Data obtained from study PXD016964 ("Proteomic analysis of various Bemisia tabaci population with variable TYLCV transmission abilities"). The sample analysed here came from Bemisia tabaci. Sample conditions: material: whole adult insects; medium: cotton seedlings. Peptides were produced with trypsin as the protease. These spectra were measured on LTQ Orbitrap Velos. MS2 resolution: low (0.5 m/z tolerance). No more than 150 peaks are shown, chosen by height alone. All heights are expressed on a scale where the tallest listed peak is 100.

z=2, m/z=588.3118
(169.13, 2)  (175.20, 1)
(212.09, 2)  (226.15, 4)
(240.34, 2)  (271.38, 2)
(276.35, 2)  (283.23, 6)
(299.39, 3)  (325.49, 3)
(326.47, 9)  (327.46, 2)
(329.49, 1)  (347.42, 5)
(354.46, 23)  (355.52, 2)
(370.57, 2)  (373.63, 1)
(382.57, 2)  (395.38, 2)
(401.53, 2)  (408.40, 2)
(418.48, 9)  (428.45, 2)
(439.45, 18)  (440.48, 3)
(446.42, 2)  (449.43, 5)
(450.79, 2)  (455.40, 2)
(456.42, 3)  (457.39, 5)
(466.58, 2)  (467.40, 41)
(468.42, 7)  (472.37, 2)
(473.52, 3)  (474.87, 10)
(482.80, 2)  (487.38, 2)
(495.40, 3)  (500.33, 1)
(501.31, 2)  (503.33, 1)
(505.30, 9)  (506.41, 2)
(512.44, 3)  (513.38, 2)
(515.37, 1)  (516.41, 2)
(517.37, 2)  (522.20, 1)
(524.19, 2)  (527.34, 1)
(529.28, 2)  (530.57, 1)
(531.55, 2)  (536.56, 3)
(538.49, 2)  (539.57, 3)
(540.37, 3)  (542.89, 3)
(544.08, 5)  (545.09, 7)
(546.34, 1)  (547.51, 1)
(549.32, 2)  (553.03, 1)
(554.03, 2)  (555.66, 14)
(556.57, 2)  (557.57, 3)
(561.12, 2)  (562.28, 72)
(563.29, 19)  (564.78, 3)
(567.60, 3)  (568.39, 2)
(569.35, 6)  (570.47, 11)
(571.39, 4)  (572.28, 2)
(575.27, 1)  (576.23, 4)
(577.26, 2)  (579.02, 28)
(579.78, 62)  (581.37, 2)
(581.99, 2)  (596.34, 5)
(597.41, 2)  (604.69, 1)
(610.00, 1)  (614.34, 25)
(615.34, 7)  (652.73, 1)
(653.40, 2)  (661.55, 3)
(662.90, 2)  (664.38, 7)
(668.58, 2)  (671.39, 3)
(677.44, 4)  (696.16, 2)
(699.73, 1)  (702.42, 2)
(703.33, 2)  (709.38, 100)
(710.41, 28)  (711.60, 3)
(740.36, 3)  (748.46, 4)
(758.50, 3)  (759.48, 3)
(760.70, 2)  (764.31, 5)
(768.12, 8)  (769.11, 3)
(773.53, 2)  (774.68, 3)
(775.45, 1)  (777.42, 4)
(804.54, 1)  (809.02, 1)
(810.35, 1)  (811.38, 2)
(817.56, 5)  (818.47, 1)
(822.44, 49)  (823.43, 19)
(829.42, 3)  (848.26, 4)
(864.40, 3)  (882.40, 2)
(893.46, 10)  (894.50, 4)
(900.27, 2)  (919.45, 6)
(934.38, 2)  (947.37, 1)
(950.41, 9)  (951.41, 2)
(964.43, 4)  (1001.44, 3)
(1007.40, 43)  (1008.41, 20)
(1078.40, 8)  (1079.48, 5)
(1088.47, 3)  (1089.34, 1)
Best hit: PAGGALFGSAATR - confident, 99%
Precursor mass error: -0.4 ppm; Share of listed intensity explained: 61%; Bonds covered: 12 of 12; From protein: Proteasomal ubiquitin receptor ADRM1 homolog (BEMITA_LOCUS9593, A0A9P0AFZ9); Position in protein: 2-14; Protein's organism: Bemisia tabaci; Precursor neutral mass: 1174.609 Da; Residues the ladder does not order: none
Peak assignments: 226.15 b3, 276.35 y2, 283.23 b4, 418.48 y4, 467.40 b6, 468.42 b6 13C, 505.30 y5, 506.41 y5 13C, 562.28 y6, 563.29 y6 13C, 579.78 prec-H2O^2, 596.34 b7-H2O, 597.41 b7-H2O 13C, 614.34 b7, 615.34 b7 13C, 671.39 b8, 709.38 y7, 710.41 y7 13C, 740.36 b9-H2O, 758.50 b9, 811.38 b10-H2O, 822.44 y8, 823.43 y8 13C, 829.42 b10, 893.46 y9, 894.50 y9 13C, 950.41 y10, 951.41 y10 13C, 1001.44 b12, 1007.40 y11, 1008.41 y11 13C, 1078.40 y12, 1079.48 y12 13C